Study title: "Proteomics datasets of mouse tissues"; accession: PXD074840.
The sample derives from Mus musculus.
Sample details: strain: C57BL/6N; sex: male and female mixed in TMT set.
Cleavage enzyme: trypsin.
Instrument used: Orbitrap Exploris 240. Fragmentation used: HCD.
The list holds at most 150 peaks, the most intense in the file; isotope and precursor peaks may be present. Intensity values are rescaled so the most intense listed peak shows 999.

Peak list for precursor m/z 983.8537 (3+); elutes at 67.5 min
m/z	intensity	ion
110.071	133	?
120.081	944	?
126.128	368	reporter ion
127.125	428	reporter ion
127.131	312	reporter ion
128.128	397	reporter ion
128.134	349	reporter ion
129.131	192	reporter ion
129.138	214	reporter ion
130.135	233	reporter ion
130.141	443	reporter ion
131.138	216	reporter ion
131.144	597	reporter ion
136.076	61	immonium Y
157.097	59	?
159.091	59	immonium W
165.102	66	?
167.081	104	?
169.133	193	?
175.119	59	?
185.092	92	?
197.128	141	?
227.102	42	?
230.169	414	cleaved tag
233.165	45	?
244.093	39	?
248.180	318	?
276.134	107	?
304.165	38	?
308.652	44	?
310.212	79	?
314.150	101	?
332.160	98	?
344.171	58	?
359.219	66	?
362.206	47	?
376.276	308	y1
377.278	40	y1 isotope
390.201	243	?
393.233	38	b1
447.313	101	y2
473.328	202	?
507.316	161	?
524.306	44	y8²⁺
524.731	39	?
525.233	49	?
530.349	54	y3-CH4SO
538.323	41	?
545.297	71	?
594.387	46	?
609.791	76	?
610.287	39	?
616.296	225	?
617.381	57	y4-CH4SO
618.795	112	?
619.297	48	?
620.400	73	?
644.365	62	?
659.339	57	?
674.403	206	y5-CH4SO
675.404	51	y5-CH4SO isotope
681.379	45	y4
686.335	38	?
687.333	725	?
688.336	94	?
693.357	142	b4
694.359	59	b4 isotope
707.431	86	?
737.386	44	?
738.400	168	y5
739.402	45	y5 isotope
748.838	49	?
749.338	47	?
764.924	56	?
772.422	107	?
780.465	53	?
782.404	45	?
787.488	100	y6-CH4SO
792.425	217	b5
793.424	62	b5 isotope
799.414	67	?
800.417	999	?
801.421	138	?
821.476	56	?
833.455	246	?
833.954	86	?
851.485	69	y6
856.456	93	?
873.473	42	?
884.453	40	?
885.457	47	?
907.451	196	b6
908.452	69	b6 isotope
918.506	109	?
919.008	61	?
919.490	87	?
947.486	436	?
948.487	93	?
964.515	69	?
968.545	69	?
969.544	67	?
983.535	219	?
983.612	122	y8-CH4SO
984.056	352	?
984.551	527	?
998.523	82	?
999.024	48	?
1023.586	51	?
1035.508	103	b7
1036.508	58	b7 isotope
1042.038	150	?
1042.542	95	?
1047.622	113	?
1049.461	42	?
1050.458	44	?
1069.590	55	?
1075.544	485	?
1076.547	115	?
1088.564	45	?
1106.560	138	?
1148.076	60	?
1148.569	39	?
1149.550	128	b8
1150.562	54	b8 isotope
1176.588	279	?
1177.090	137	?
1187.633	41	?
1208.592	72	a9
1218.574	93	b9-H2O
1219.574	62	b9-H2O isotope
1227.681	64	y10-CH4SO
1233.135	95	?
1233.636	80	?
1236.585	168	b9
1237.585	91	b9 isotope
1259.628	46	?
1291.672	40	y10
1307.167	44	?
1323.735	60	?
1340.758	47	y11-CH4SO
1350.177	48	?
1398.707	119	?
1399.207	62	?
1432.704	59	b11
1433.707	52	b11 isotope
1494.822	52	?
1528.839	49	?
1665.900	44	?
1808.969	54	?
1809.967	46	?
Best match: [TMT6plex]-YGGWVDQNSPVLLDEPVLGSM[Oxidation]AK[TMT6plex] (high, 99%)
Mods: a TMT 6/10/11-plex tag on the N-terminus, oxidation on M21 and a TMT 6/10/11-plex tag on K23 | Calculated mass: 2948.5359 Da | Share of listed intensity explained: 38% | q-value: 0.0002 | Protein match: Aldo-keto reductase family 1 member C21 (Akr1c21, Q91WR5) | Taxon: Mus musculus | Residues the ladder does not order: G2-W4, P10-V11, D14-E15, P16-V17, S20-M21